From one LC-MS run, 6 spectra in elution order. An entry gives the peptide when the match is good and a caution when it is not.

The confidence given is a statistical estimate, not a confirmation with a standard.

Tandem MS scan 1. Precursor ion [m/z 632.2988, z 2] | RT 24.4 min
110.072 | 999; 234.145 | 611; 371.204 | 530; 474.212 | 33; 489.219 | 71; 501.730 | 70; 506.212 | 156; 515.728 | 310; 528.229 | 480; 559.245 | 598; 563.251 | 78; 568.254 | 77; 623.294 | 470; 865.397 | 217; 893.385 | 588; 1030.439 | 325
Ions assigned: 110.072 (immonium H) | 234.145 (y2) | 371.204 (y3) | 515.728 (b8^2) | 559.245 (b9^2) | 563.251 (b4) | 623.294 (parent-18^2) | 865.397 (a7) | 893.385 (b7) | 1030.439 (b8)
Assignment: YQRDC(+57.02)AVHSK - moderate

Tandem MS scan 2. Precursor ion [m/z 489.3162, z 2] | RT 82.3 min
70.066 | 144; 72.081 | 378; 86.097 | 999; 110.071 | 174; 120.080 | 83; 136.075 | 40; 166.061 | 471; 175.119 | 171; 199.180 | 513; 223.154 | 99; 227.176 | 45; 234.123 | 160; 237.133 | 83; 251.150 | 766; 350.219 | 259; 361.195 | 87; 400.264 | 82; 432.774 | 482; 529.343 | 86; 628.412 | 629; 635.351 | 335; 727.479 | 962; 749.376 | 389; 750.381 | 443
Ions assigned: 72.081 (immonium V) | 86.097 (immonium L/I) | 110.071 (immonium H) | 175.119 (y1) | 223.154 (a2) | 237.133 (HV internal) | 251.150 (b2) | 350.219 (b3) | 432.774 (y8^2) | 529.343 (y5) | 628.412 (y6) | 727.479 (y7)
Assignment: IHVVAAVIR - high
Monoisotopic mass: 976.6182 Da | Mass error: -0.3 ppm | Bonds covered: 5 of 8

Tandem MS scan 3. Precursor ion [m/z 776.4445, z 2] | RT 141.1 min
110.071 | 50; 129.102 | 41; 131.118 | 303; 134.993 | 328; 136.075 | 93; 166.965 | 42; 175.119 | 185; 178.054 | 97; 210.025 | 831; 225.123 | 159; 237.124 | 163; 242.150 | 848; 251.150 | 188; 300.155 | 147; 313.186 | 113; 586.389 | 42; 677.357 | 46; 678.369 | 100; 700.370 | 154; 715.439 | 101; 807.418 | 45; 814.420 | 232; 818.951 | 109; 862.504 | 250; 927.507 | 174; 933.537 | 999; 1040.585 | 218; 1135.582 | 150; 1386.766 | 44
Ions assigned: 175.119 (y1) | 300.155 (b3) | 700.370 (y6) | 814.420 (y7) | 927.507 (y8) | 1040.585 (y9)
Assignment: VAEVILLNPQQATR - high
Monoisotopic mass: 1550.8780 Da | Mass error: -2.3 ppm | Bonds covered: 6 of 13

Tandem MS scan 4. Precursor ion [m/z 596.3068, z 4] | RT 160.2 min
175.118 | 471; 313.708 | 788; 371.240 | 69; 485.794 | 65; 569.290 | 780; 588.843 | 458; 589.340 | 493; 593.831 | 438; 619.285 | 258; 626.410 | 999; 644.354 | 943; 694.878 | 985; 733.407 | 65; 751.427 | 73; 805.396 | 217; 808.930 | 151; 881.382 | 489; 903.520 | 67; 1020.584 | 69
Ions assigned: 175.118 (y1) | 485.794 (y8^2) | 593.831 (y10^2) | 619.285 (b5) | 644.354 (y11^2) | 694.878 (y12^2) | 751.427 (y13^2) | 808.930 (y14^2) | 881.382 (b7)
Assignment: KNFNDFDLTTTDRNELAVLR - moderate; else KNFNDFDLTTTERNDLAVLR - very low

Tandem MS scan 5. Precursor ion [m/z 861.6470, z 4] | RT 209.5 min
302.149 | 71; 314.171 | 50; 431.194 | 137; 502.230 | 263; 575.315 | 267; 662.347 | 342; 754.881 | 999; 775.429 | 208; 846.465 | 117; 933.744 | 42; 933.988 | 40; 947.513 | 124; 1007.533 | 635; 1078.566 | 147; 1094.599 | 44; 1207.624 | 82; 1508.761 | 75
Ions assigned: no assignments
Assignment: none found

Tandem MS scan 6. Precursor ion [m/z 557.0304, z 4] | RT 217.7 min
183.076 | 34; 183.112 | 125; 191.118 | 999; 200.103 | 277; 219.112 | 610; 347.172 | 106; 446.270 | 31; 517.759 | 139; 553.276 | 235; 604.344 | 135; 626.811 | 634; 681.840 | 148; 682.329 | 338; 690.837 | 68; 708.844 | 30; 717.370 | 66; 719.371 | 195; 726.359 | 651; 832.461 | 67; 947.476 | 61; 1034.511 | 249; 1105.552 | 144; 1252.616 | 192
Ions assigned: no assignments
Assignment: no confident match

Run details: The sample derives from Pseudomonas putida KT2440. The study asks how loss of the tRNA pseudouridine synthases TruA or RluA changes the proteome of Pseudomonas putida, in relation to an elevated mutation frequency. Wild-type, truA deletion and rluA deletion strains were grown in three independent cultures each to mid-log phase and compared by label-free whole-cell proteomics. Sample details: strain: PaW85 (KT2440 isogenic); material: whole cells; genotype: rluA deletion; medium: M9 glucose + casamino acids; time: mid-log phase. Proteolysis was carried out with trypsin. Acquisition instrument: LTQ Orbitrap XL.